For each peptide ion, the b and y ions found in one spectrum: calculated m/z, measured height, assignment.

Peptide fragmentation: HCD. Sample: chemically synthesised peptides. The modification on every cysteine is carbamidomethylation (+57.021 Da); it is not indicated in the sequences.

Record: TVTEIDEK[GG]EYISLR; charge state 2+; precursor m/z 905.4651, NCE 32
	175.119,"14" = y1
	201.123,"40" = b2
	288.203,"5" = y2
	302.171,"13" = b3
	375.235,"46" = y3
	431.214,"20" = b4
	488.319,"19" = y4
	544.298,"2" = b5
	633.820,"5" = y9²⁺
	651.382,"32" = y5
	659.325,"3" = b6
	690.362,"7" = y10²⁺
	780.425,"34" = y6
	788.367,"3" = b7
	805.407,"8" = y12²⁺
	1022.563,"34" = y7
	1151.605,"40" = y8
	1266.632,"100" = y9
	1379.717,"42" = y10
	1508.759,"19" = y11
	1609.807,"30" = y12

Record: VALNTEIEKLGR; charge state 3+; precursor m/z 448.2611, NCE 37
	171.113,"41" = b2
	175.119,"20" = y1
	232.140,"29" = y2
	237.163,"2" = y4²⁺
	301.685,"2" = y5²⁺
	345.224,"32" = y3
	358.227,"10" = y6²⁺
	422.748,"5" = y7²⁺
	473.272,"9" = y8²⁺
	530.293,"22" = y9²⁺
	586.835,"7" = y10²⁺
	602.362,"89" = y5
	715.446,"100" = y6
	844.489,"66" = y7
	945.536,"64" = y8
	998.552,"2" = b9
	1059.579,"43" = y9

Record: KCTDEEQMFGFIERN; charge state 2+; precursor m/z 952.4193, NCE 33
	133.061,"17" = y1
	289.133,"67" = b2
	289.162,"39" = y2
	390.181,"24" = b3
	418.204,"50" = y3
	505.208,"57" = b4
	531.289,"52" = y4
	634.250,"15" = b5
	678.357,"19" = y5
	735.378,"96" = y6
	763.293,"28" = b6
	882.447,"100" = y7
	886.393,"11" = b14²⁺
	891.351,"24" = b7
	1013.487,"78" = y8
	1022.392,"11" = b8
	1141.546,"46" = y9
	1270.589,"41" = y10
	1373.550,"9" = b11
	1399.631,"26" = y11
	1514.658,"13" = y12
	1615.677,"19" = b13

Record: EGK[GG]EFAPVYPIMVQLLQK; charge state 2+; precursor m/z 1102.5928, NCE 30
	275.171,"5" = y2
	388.255,"9" = y3
	429.209,"30" = b3
	501.340,"7" = y4
	558.252,"14" = b4
	629.398,"13" = y5
	705.320,"14" = b5
	728.466,"7" = y6
	776.357,"54" = b6
	859.507,"9" = y7
	972.479,"8" = b8
	1069.644,"48" = y9
	1135.542,"9" = b9
	1232.707,"23" = y10
	1331.776,"5" = y11
	1428.828,"100" = y12
	1499.865,"21" = y13
	1646.934,"11" = y14
	1775.976,"3" = y15

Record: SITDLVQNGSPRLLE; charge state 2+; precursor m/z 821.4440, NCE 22
	148.060,"5" = y1
	201.123,"15" = b2
	261.145,"10" = y2
	302.171,"10" = b3
	374.229,"4" = y3
	417.198,"20" = b4
	507.272,"2" = y9²⁺
	530.282,"34" = b5
	627.382,"100" = y5
	629.350,"46" = b6
	634.833,"9" = b12²⁺
	670.862,"3" = y12²⁺
	691.375,"22" = b13²⁺
	714.414,"29" = y6
	721.386,"33" = y13²⁺
	747.917,"37" = b14²⁺
	757.409,"17" = b7
	771.436,"40" = y7
	871.452,"14" = b8
	885.479,"45" = y8
	928.473,"10" = b9
	1013.537,"75" = y9
	1015.505,"29" = b10
	1112.606,"37" = y10
	1225.690,"5" = y11
	1268.659,"4" = b12
	1340.717,"8" = y12
	1381.743,"5" = b13
	1441.765,"6" = y13

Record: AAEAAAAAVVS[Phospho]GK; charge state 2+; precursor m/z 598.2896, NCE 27
	143.081,"45" = b2
	147.113,"18" = y1
	272.124,"71" = b3
	343.161,"53" = b4
	371.133,"20" = y3
	414.198,"48" = b5
	470.201,"11" = y4
	485.235,"37" = b6
	556.273,"19" = b7
	569.269,"23" = y5
	627.310,"13" = b8
	640.307,"50" = y6
	711.344,"57" = y7
	782.381,"100" = y8
	853.418,"79" = y9
	924.455,"51" = y10
	1053.498,"14" = y11

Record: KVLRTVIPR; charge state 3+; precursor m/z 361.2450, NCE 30
	175.119,"5" = y1
	272.172,"8" = y2
	371.240,"3" = y6²⁺
	385.256,"3" = y3
	427.782,"39" = y7²⁺
	477.316,"100" = y8²⁺
	484.324,"2" = y4
	585.372,"6" = y5

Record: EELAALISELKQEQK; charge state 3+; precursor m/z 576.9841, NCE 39
	147.113,"30" = y1
	259.092,"63" = b2
	275.171,"20" = y2
	330.687,"2" = y5²⁺
	372.177,"7" = b3
	387.229,"8" = y6²⁺
	404.214,"12" = y3
	451.751,"4" = y7²⁺
	495.267,"55" = y8²⁺
	532.273,"40" = y4
	551.809,"41" = y9²⁺
	599.340,"3" = b11²⁺
	608.351,"19" = y10²⁺
	643.869,"19" = y11²⁺
	660.367,"43" = y5
	679.388,"12" = y12²⁺
	735.930,"2" = y13²⁺
	773.452,"33" = y6
	902.494,"20" = y7
	956.494,"4" = b9
	989.526,"100" = y8
	1102.610,"31" = y9
	1215.694,"5" = y10
	1286.731,"2" = y11